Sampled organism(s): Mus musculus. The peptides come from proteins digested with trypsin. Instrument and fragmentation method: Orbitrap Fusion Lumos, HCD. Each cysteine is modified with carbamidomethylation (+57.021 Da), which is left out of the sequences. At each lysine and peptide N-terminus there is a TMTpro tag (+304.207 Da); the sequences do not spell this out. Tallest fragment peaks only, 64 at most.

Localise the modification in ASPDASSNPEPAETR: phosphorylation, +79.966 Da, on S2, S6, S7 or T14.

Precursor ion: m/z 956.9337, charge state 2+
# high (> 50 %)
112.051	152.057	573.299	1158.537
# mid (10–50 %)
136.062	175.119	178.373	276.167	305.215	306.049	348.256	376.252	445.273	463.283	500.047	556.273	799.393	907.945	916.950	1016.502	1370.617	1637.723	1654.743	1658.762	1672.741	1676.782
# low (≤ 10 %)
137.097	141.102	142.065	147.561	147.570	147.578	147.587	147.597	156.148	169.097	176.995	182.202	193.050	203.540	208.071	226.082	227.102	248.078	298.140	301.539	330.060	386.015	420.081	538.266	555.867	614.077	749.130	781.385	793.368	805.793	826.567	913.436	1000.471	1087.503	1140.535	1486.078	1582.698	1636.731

So it is S2: AS[+79.9663]PDASSNPEPAETR. Looking at y10 at 1087.503, y11 at 1158.537 and y13 at 1370.617, the match is with S2, not with S6. On the basis of y10 at 1087.503, y11 at 1158.537 and y13 at 1370.617, the site that fits is S2, not S7. Checked against y2 at 276.167, y5 at 573.299 and y11 at 1158.537: S2 fits, no fit for T14.

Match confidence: 99%
Peak assignments: 141.102 = int(PA-CO), 169.097 = int(PA), 175.119 = y1, 227.102 = int(PE), 276.167 = y2, 298.140 = int(EPA), 305.215 = intact tag, 348.256 = a1, 376.252 = b1, 445.273 = b2-H3PO4, 556.273 = y5-NH3, 573.299 = y5, 781.385 = y7-H2O, 799.393 = y7, 907.945 = parent-H3PO4++, 913.436 = y8, 1000.471 = y9, 1016.502 = b8-H3PO4, 1087.503 = y10, 1140.535 = y11-H2O, 1158.537 = y11, 1370.617 = y13